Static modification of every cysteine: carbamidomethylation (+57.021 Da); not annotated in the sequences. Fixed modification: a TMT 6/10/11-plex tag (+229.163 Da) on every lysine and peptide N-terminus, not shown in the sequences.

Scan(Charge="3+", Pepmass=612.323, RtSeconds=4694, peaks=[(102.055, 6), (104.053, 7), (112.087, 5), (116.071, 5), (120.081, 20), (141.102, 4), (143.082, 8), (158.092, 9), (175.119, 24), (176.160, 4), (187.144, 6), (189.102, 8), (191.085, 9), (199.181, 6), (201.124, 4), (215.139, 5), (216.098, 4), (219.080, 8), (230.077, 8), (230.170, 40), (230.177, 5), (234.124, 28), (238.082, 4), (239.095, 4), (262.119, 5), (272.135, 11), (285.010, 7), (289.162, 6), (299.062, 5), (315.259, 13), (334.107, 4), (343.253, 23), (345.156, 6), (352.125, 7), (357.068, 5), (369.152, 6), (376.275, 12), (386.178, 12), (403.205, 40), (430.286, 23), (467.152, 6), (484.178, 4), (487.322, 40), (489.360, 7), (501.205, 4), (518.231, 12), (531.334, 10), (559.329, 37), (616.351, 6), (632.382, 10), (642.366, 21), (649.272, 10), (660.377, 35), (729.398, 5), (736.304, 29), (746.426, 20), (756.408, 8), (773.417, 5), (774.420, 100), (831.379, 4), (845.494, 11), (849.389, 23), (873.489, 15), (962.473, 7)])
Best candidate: ISETNVILSMDNNR (prob. 99%)
Modifications: only the fixed ones; Theoretical neutral mass: 1833.9458 Da; Intensity explained: 73%; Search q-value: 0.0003; Protein match: Keratin, type II cytoskeletal 1 (KRT1, P04264); Specificity: one end was not made by the enzyme; Residues the ladder does not order: none
Peak assignments: 175.119: y(1) | 289.162: y(2) | 403.205: y(3) | 518.231: y(4) | 649.272: y(5) | 736.304: y(6) | 849.389: y(7) | 962.473: y(8) | 343.253: b(1) | 430.286: b(2) | 559.329: b(3) | 660.377: b(4) | 774.420: b(5) | 873.489: b(6) | 158.092: y(1)-17 | 272.135: y(2)-17 | 386.178: y(3)-17 | 501.205: y(4)-17 | 831.379: y(7)-18 | 642.366: b(4)-18 | 756.408: b(5)-18 | 315.259: a(1) | 531.334: a(3) | 632.382: a(4) | 746.426: a(5) | 845.494: a(6) | 191.085: int(SM-28) | 201.124: int(LS) | 216.098: int(TN) | 219.080: int(SM) | 230.077: int(DN) | 334.107: int(SMD) | 102.055: immonium E | 104.053: immonium M | 112.087: immonium R-17 | 230.170: cleaved tag

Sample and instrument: The biological material was derived from Drosophila melanogaster. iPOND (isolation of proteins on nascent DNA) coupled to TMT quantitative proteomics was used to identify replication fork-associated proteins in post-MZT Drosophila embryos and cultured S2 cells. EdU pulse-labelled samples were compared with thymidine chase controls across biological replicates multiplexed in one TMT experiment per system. Sample details: material: whole embryos; time: 3-5 h after egg laying (post-MZT); extract: iPOND streptavidin pull-down of EdU-labelled nascent chromatin; multiplexed conditions: EdU pulse and thymidine chase replicates. Peptides were produced with trypsin as the protease. Fragmentation was carried out by HCD.